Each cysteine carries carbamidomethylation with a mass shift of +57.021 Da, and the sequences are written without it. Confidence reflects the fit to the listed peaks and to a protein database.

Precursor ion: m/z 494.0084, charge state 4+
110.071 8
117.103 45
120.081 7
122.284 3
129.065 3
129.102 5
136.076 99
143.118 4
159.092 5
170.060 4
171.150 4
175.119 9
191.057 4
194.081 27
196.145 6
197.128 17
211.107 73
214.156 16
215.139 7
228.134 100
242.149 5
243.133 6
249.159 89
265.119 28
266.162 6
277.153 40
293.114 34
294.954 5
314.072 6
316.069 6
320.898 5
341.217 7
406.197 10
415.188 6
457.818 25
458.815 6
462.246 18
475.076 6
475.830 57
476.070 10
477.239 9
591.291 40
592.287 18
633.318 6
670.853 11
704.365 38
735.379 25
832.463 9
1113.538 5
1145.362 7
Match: VQIYEIEQ(+0.98)HKIETWR [99%]
Matched intensity: 70%
Backbone bonds with an ion: 9 of 14
From protein: 5'-AMP-activated protein kinase subunit gamma-3 (PRKAG3, Q9UGI9)
Residues: 259-273
Organism: Homo sapiens
Assigned peaks: H immonium 110.071; Y immonium 136.076; W immonium 159.092; y1 175.119; b2-NH3 211.107; internal-QI-CO 214.156; internal-EI-CO 215.139; b2 228.134; internal-QI 242.149; internal-EI 243.133; internal-IY-CO 249.159; internal-YE-CO 265.119; internal-HK 266.162; internal-IY 277.153; internal-YE 293.114; b3 341.217; internal-IYE 406.197; y3 462.246; y4 591.291; b5 633.318; y10++ 670.853; y5 704.365; y11++ 735.379; y6 832.463

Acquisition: The origin of the sample is Homo sapiens. The fragments were produced by HCD.